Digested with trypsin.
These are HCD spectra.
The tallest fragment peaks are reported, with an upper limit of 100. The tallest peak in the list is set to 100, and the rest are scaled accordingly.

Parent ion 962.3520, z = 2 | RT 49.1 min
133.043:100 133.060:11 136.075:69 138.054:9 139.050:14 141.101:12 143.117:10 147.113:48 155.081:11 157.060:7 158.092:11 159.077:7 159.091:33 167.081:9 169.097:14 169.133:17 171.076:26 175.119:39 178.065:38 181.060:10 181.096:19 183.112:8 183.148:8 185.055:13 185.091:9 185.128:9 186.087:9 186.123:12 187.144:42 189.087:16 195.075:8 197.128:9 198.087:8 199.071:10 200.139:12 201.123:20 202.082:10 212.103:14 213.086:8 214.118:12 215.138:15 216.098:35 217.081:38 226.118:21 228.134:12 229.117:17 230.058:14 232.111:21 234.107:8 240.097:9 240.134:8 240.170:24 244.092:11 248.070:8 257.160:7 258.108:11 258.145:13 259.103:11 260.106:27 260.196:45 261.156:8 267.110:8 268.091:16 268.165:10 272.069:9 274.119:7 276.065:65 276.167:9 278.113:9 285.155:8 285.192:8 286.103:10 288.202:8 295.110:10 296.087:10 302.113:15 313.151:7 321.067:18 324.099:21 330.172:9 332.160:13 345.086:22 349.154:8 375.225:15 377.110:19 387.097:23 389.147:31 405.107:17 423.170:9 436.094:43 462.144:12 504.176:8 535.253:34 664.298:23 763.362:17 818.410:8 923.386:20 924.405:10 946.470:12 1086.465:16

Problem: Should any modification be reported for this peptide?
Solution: Yes, the peptide is modified: carbamidomethylation on C3, carbamidomethylation on C4, carbamidomethylation on C8 and carbamidomethylation on C11.

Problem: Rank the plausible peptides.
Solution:
1. TDC(cam)C(cam)DWYC(cam)VEC(cam)DIK | 0.99

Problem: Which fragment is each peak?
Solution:
147.113: y1
260.196: y2
375.225: y3
535.253: y4
664.298: y5
763.362: y6
923.386: y7
1086.465: y8
217.081: b2
377.110: b3
199.071: b2-18
189.087: a2
387.097: internal EC(cam)D-18
389.147: internal C(cam)VE
405.107: internal EC(cam)D
423.170: internal YC(cam)V
436.094: internal DC(cam)C(cam)
462.144: internal C(cam)DW
504.176: internal VEC(cam)D
133.043: imm. C(cam)
136.075: imm. Y
159.091: imm. W

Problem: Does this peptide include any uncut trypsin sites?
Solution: The peptide contains none.